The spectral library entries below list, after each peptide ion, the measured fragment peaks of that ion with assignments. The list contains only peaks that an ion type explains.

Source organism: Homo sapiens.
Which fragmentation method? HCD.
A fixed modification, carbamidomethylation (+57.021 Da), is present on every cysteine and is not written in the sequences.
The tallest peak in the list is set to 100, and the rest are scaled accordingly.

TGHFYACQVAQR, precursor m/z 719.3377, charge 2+
110.072 77 immonium H
112.087 2 immonium R-NH3
120.081 2 immonium F
158.092 5 y1-NH3+
167.093 2 GH-CO internal
175.119 13 y1+
195.088 7 GH internal
257.139 14 HF-CO internal
268.140 5 a3+
278.125 13 b3-H2O+
285.134 19 HF internal
286.150 2 y2-NH3+
296.135 92 b3+
303.177 5 y2+
342.156 3 GHF internal
357.187 2 y3-NH3+
374.214 12 y3+
415.208 18 a4+
425.192 2 b4-H2O+
443.204 27 b4+
448.198 3 HFY internal
459.203 2 ACQV internal
473.283 6 y4+
578.271 7 a5+
584.312 2 y5-NH3+
588.257 1 b5-H2O+
601.341 8 y5+
606.267 12 b5+
631.790 2 y10-NH3++
632.292 2 y10-NH3++ isotope
640.303 43 y10++
659.293 2 b6-H2O+
668.811 6 y11++
677.301 7 b6+
710.332 10 precursor-H2O++
744.345 1 y6-NH3+
761.370 26 y6+
832.408 52 y7+
837.334 2 b7+
965.396 3 b8+
978.452 2 y8-NH3+
995.472 100 y8+
1036.463 1 a9+
1064.461 3 b9+
1135.495 2 b10+
1142.540 87 y9+
Est. probability: 0.99

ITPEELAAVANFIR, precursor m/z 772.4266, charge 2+
175.119 14 y1+
187.144 22 a2+
197.129 2 b2-H2O+
199.108 42 TP internal
215.140 21 b2+
227.103 81 PE internal
259.091 3 EE internal
288.204 5 y2+
328.151 4 TPE internal
356.146 91 PEE internal
435.275 4 y3+
441.234 15 b4+
469.229 45 PEEL internal
540.267 24 PEELA internal
549.314 20 y4+
570.275 5 b5+
611.305 19 PEELAA internal
620.354 65 y5+
656.356 4 y12-H2O++
665.363 28 y12++
719.420 55 y6+
790.459 100 y7+
861.493 89 y8+
974.581 38 y9+
1103.630 44 y10+
1232.651 15 y11+
1329.719 25 y12+
Est. probability: 0.99